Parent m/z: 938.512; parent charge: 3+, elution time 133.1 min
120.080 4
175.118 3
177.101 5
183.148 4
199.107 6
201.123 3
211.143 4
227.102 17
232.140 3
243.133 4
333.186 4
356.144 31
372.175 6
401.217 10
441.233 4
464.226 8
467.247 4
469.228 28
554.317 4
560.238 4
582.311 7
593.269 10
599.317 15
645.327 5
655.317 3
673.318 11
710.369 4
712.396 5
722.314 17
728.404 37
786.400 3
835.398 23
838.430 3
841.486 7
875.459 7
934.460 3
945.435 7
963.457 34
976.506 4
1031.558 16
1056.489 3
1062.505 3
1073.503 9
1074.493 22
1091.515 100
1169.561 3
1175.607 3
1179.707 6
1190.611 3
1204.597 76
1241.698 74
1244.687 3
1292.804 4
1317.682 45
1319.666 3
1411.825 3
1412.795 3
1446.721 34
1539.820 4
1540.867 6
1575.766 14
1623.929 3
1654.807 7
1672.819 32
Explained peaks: 120.080 = immonium F, 175.118 = y1, 243.133 = b2, 372.175 = b3, 467.247 = b4-H2O, 728.404 = y7, 841.486 = y8, 934.460 = b8, 1031.558 = y9, 1062.505 = b9, 1175.607 = b10, 1241.698 = y11, 1411.825 = y13
Assignment: ELELFTNSQLVGAGLPLW(kyn)LPNGATIR, uncertain, 40%; something else, uncertain, 60%
Neutral mass: 2812.514 Da

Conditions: Species of origin: Staphylococcus aureus. Cleaved with trypsin. Data acquired on Orbitrap Fusion Lumos.